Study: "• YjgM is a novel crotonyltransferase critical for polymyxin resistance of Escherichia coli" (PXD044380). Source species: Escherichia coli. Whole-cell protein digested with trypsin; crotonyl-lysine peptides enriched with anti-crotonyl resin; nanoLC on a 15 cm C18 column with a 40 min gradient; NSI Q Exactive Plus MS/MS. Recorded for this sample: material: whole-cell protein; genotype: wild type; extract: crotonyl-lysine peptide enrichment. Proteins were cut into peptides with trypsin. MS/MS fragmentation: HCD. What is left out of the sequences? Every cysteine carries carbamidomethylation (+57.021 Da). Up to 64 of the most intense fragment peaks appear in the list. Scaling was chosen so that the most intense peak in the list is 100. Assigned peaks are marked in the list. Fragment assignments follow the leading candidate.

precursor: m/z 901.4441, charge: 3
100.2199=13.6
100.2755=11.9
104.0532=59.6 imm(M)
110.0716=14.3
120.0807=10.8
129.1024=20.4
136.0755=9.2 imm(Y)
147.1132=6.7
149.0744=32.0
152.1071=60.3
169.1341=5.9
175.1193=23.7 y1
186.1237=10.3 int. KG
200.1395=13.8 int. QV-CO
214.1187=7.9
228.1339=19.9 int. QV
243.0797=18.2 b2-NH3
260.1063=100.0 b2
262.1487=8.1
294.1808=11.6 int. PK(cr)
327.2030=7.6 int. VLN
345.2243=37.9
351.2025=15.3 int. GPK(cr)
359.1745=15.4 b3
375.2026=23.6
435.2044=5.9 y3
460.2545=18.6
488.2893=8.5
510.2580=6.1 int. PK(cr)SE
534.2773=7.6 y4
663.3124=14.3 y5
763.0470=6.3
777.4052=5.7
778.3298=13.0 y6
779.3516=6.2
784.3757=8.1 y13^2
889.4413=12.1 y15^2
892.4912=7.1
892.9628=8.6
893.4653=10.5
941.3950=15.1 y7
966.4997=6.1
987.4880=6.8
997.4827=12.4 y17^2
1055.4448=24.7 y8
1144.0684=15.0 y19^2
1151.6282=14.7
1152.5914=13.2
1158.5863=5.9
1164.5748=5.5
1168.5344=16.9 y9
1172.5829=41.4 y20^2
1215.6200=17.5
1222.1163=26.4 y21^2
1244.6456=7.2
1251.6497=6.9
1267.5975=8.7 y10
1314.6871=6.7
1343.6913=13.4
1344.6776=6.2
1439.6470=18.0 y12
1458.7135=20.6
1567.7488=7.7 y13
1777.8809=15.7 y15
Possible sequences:
* MQVGPK(cr)SEPIKGDVLNYDEVMER: very high
PTMs: crotonylation on K6
Formula: C117H188N30O39S2
Explained intensity: 56%
Bond coverage: 16 of 22
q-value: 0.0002
Source protein: Formate acetyltransferase 1 (pflB, P09373)